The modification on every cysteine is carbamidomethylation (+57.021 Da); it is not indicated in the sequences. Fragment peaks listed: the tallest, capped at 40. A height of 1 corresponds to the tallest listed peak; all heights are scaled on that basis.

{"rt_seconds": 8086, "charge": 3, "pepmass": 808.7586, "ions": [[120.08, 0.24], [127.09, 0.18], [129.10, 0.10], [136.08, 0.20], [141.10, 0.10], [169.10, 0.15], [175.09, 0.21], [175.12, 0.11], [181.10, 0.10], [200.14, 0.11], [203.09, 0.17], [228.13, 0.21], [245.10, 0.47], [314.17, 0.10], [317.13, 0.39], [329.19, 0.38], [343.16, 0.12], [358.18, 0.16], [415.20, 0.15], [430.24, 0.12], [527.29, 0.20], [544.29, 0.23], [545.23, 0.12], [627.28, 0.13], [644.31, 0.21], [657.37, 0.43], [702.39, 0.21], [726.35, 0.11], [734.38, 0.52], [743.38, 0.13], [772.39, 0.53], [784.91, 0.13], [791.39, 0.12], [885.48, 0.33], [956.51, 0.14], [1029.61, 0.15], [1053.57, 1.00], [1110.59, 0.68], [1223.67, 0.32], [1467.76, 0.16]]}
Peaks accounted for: 141.10 = PA-CO internal, 169.10 = PA internal, 175.09 = a2, 175.12 = y1, 200.14 = NL-CO internal, 203.09 = b2, 228.13 = NL internal, 245.10 = PM(ox) internal, 314.17 = DVV internal, 317.13 = b3, 329.19 = y3, 343.16 = NLD internal, 358.18 = PM(ox)L internal, 415.20 = PM(ox)LG internal, 430.24 = y4, 527.29 = y10²⁺, 544.29 = y5, 627.28 = b6-NH3, 644.31 = b6, 657.37 = y6, 702.39 = y14-CH4SO²⁺, 726.35 = b7-NH3, 734.38 = y14²⁺, 743.38 = b7, 772.39 = y7, 784.91 = y15²⁺, 885.48 = y8, 956.51 = y9, 1053.57 = y10, 1110.59 = y11, 1223.67 = y12, 1467.76 = y14
Peptide: AMNLDVVLTPM(ox)LGPALDLNTPGR
Assignment confidence: confident, 99%
Alternative assignments: none in contention
Theoretical neutral mass: 2423.2553 Da
Precursor mass error: -0.5 ppm
Intensity explained: 87%
Backbone bonds with an ion: 17 of 22
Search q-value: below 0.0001
Protein's organism: Mus musculus
Residues the ladder does not order: A1-M2, L4-V6, P10-M11, P21-G22

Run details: The sample material stems from Mus musculus. The sample: genotype: wild type; material: intestine; extract: integral membrane fraction (carbonate-extracted); time: adult. Proteins were digested with trypsin.